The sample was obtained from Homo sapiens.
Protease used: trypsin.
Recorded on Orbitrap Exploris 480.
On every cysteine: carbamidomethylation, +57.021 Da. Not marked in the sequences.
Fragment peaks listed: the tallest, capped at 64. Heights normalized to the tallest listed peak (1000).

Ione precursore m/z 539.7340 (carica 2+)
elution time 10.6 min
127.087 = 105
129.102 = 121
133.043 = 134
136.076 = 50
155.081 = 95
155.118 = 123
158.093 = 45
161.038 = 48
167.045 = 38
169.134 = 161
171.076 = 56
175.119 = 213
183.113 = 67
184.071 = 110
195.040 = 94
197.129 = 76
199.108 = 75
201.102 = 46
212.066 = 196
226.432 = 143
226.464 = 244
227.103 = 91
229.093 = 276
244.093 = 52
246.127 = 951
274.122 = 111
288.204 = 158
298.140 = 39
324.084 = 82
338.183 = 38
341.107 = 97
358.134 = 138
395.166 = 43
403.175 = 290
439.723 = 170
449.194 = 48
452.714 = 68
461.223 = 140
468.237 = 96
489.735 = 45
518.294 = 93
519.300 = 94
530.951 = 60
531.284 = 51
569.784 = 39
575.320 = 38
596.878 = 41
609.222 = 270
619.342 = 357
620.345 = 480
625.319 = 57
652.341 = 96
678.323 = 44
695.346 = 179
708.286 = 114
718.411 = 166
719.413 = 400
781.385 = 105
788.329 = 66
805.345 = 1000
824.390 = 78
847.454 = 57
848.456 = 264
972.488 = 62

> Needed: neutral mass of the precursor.
1077.453 Da; that is (m/z − 1.00728) times 2.

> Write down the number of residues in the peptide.
A total of 8 residues.

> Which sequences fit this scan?
CLPVCCNR
Chance of being right: 98%
Other possibilities: none

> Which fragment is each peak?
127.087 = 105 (?)
129.102 = 121 (?)
133.043 = 134 (a1)
136.076 = 50 (?)
155.081 = 95 (?)
155.118 = 123 (?)
158.093 = 45 (y1-17)
161.038 = 48 (?)
167.045 = 38 (?)
169.134 = 161 (?)
171.076 = 56 (?)
175.119 = 213 (y1)
183.113 = 67 (?)
184.071 = 110 (?)
195.040 = 94 (?)
197.129 = 76 (?)
199.108 = 75 (?)
201.102 = 46 (?)
212.066 = 196 (?)
226.432 = 143 (?)
226.464 = 244 (?)
227.103 = 91 (?)
229.093 = 276 (?)
244.093 = 52 (?)
246.127 = 951 (a2)
274.122 = 111 (b2)
288.204 = 158 (?)
298.140 = 39 (?)
324.084 = 82 (?)
338.183 = 38 (?)
341.107 = 97 (?)
358.134 = 138 (?)
395.166 = 43 (?)
403.175 = 290 (y6^2)
439.723 = 170 (?)
449.194 = 48 (y3)
452.714 = 68 (?)
461.223 = 140 (?)
468.237 = 96 (?)
489.735 = 45 (?)
518.294 = 93 (?)
519.300 = 94 (?)
530.951 = 60 (?)
531.284 = 51 (?)
569.784 = 39 (?)
575.320 = 38 (?)
596.878 = 41 (?)
609.222 = 270 (y4)
619.342 = 357 (?)
620.345 = 480 (?)
625.319 = 57 (?)
652.341 = 96 (?)
678.323 = 44 (?)
695.346 = 179 (?)
708.286 = 114 (y5)
718.411 = 166 (?)
719.413 = 400 (?)
781.385 = 105 (?)
788.329 = 66 (?)
805.345 = 1000 (y6)
824.390 = 78 (?)
847.454 = 57 (?)
848.456 = 264 (?)
972.488 = 62 (?)

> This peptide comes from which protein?
Blood group Rh(CE) polypeptide (RHCE, P18577), residues 311 to 318.